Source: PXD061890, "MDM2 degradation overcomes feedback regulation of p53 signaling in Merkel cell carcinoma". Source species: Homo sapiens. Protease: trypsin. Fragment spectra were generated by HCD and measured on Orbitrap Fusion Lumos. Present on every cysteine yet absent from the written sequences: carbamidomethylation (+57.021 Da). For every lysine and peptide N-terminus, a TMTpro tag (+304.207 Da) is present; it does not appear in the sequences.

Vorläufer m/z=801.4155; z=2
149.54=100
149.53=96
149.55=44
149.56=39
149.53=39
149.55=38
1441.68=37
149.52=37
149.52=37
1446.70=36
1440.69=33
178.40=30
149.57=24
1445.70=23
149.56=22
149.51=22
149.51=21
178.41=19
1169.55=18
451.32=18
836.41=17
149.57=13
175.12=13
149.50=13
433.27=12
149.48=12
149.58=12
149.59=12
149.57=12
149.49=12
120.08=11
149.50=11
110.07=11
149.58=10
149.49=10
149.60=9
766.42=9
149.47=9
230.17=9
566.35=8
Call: QGWCPYFLAR (prob. 0.90)
Theoretical neutral mass: 1600.8145 Da
Error: +1.2 ppm
Matched intensity: 8%
Bonds covered: 3 of 9
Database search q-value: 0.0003
Protein's organism: Homo sapiens
Precursor neutral mass: 1600.816 Da
Order not fixed by the main ion series: G2-C4, P5-A9
Peak labels: 120.08: immonium F, 175.12: y(1), 433.27: b(1), 766.42: y(6), 836.41: b(4), 1169.55: y(9)